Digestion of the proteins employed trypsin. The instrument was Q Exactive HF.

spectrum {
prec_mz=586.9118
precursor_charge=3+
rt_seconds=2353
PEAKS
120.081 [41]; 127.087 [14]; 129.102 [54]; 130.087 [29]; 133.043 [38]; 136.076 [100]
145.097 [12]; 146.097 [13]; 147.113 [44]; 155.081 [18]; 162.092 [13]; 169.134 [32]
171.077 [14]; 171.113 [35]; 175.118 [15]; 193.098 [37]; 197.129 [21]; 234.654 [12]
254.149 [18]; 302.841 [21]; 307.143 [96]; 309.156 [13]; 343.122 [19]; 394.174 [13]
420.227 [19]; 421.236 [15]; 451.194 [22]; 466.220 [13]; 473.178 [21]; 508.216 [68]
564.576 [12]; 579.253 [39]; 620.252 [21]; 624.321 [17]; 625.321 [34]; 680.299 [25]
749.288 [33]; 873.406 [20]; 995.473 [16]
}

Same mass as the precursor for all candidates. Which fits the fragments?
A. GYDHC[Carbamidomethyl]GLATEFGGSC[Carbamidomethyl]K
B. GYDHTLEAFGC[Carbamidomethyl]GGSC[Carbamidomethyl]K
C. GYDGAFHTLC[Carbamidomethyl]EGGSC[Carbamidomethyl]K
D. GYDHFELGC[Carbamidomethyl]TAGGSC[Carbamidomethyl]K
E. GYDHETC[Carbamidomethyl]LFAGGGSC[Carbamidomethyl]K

Answer: D (GYDHFELGC[Carbamidomethyl]TAGGSC[Carbamidomethyl]K).

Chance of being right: 99%
Explained peaks: imm(F) 120.081 | y1-H2O 129.102 | y1-NH3 130.087 | imm(C(cam)) 133.043 | imm(Y) 136.076 | y1 147.113 | internal LG 171.113 | a2 193.098 | y2 307.143 | y3 394.174 | y4 451.194 | b4 473.178 | y5 508.216 | y6 579.253 | b5 620.252 | y7 680.299 | b6 749.288